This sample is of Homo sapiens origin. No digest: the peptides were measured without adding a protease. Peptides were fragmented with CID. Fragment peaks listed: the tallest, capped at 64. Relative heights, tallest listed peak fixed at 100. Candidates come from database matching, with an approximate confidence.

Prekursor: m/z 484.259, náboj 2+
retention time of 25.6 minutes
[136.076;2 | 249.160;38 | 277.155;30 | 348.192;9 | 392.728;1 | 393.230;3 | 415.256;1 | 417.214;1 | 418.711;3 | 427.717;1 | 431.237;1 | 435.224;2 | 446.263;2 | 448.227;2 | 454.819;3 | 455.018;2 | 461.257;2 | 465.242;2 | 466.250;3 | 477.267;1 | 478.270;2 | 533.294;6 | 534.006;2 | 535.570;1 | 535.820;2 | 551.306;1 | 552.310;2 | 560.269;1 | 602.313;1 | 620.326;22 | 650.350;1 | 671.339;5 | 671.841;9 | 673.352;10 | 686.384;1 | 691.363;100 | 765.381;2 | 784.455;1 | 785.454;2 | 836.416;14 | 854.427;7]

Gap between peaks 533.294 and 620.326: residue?
Taking the difference yields 87.032, in agreement with serine (S), residue mass 87.032.

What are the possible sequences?
IYASSKDAI
Match confidence: very high

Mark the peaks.
691.363  y(7)
249.160  a(2)
277.155  b(2)
620.326  y(6)
836.416  b(8)
673.352  y(7)-H2O
348.192  b(3)
854.427  y(8)
533.294  y(5)
418.711  b(8)^2
446.263  y(4)
435.224  b(4)
765.381  b(7)
136.076  imm Y
602.313  y(6)-H2O
417.214  b(4)-H2O
650.350  b(6)
427.717  y(8)^2

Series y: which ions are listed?
y4, y5, y6, y7 and y8.

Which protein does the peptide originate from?
Cofilin-1 (CFL1, P23528), residues 116 to 124; it is shared, with other genes numbering 2.

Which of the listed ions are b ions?
b2, b3, b4, b6, b7 and b8.